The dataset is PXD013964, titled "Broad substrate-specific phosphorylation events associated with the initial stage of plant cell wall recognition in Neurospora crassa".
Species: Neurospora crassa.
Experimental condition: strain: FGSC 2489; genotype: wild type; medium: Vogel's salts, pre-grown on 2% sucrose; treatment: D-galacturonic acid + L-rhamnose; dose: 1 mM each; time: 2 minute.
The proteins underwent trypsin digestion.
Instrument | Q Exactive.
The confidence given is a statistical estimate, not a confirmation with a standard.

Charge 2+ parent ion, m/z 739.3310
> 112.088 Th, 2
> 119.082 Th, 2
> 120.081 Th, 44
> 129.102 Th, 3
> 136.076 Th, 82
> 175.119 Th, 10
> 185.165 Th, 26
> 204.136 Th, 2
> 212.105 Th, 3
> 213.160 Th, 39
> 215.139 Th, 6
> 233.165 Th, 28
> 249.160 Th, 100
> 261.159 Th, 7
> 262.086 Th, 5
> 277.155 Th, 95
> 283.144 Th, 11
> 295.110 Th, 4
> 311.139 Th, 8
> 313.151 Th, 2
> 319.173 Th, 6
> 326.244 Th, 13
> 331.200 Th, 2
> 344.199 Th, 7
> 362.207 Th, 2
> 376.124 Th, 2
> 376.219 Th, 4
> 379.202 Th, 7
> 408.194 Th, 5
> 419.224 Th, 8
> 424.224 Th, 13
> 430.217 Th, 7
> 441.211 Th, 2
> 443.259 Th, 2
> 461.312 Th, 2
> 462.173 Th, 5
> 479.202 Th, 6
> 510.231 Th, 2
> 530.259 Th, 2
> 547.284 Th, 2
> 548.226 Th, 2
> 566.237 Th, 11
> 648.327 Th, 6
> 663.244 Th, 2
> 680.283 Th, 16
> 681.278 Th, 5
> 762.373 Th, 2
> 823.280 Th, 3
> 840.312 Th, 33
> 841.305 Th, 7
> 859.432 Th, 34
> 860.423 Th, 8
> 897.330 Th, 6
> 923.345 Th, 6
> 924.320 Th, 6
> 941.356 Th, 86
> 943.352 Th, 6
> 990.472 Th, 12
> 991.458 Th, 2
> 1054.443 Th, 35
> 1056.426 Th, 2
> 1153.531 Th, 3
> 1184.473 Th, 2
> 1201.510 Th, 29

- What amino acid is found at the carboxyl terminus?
  Arginine, written R.

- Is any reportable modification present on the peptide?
  Yes, the peptide has carbamidomethylation on C6 and carbamidomethylation on C9.

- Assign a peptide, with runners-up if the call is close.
  - LYFITC(+57.02)NSC(+57.02)GSR (confidence 99%)

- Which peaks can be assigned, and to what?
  [(175.119, "y1"), (319.173, "y3"), (479.202, "y4"), (566.237, "y5"), (680.283, "y6"), (840.312, "y7"), (941.356, "y8"), (1054.443, "y9"), (1201.510, "y10"), (277.155, "b2"), (424.224, "b3"), (462.173, "y4-NH3"), (548.226, "y5-H2O"), (823.280, "y7-NH3"), (923.345, "y8-H2O"), (1184.473, "y10-NH3"), (249.160, "a2"), (215.139, "IT internal"), (233.165, "FI-CO internal"), (261.159, "FI internal"), (262.086, "TC(+57.02) internal"), (283.144, "YF-CO internal"), (311.139, "YF internal"), (344.199, "FIT-H2O internal"), (362.207, "FIT internal"), (112.088, "Imm-R-NH3"), (120.081, "Imm-F"), (136.076, "Imm-Y")]

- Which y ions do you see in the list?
  y1, y3, y4, y5, y6, y7, y8, y9 and y10.

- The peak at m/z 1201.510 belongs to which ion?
  At m/z 1201.510: y10, corresponding to the last 10 residues (FITCNSCGSR), charge 1+.

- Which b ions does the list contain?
  b2 and b3.